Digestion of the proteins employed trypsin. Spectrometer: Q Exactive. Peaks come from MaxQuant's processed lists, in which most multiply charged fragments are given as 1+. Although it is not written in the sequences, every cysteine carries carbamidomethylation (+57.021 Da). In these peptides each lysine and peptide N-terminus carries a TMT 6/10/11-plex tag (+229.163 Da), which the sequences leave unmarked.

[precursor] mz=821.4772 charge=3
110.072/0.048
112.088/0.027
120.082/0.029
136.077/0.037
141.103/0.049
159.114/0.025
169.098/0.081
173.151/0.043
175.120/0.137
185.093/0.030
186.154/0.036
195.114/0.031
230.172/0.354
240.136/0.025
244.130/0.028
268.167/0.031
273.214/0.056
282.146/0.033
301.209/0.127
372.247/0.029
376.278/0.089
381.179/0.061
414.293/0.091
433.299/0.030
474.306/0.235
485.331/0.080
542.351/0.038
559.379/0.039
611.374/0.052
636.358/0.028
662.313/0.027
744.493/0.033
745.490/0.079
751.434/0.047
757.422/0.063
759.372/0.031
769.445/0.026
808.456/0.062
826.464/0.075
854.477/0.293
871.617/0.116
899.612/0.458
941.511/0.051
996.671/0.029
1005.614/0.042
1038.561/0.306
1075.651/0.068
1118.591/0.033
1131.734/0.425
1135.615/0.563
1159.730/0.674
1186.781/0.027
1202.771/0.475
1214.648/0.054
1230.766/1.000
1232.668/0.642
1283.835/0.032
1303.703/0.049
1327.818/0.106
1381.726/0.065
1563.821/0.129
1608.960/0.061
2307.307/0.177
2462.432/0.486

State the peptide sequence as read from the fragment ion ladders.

Precursor (3+) at m/z 821.4772: neutral mass 2461.410 Da.

y ladder as read from the C-terminus, with water plus a proton (19.018) as the base:
y1 175.120: +156.102 = R
y? 474.306: +299.186 = an unread stretch
y? 757.422: +283.116 = maybe P + W; order not shown
y? 854.477: +97.055 = P
y? 941.511: +87.034 = S
y? 1038.561: +97.050 = P
y? 1135.615: +97.054 = P
y? 1232.668: +97.053 = P
y? 1303.703: +71.035 = A
y? 1563.821: +260.118 = maybe L/I + M(+15.99), or P + Y; order not shown
Final y -> MH+: 898.60 = an unread stretch

b ladder as read from the N-terminus, with a proton (1.007) as the base:
b1 301.209: +300.202 = A with the terminal +229.16
b2 414.293: +113.084 = L/I
b3 485.331: +71.038 = A
b4 542.351: +57.020 = G
b5 899.612: +357.261 = K(+229.16)
b6 996.671: +97.059 = P
b7 1159.730: +163.059 = Y
b8 1230.766: +71.036 = A
b9 1327.818: +97.052 = P
b? 1608.960: +281.142 = an unread stretch

The steps fix ALAGKPYAPPPSP<283.116><299.186>R, where a mass stands for residues that they leave open. L = Leu or Ile.

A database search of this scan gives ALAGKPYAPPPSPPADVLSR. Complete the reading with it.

Gap 283.116 -> PAD (283.117)
Gap 299.186 -> VLS (299.185)
Total: 2461.410 Da calculated, 2461.410 Da from the precursor.

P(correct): 99%
Ions assigned:
imm. R-NH3	112.09
imm. Y	136.08
int AP-CO	141.10
int AP	169.10
y1	175.12
int PS	185.09
int PP	195.11
tag ion	230.17
a1	273.21
int PPS	282.15
b1	301.21
int PPAD	381.18
b2	414.29
y4	474.31
b3	485.33
b4	542.35
y7	757.42
y8	854.48
a5	871.62
b5	899.61
y9	941.51
b6	996.67
y10	1038.56
y11-NH3	1118.59
a7	1131.73
y11	1135.62
b7	1159.73
a8	1202.77
y12-H2O	1214.65
b8	1230.77
y12	1232.67
y13	1303.70
b9	1327.82
y15	1563.82
b12	1608.96
precursor	2462.43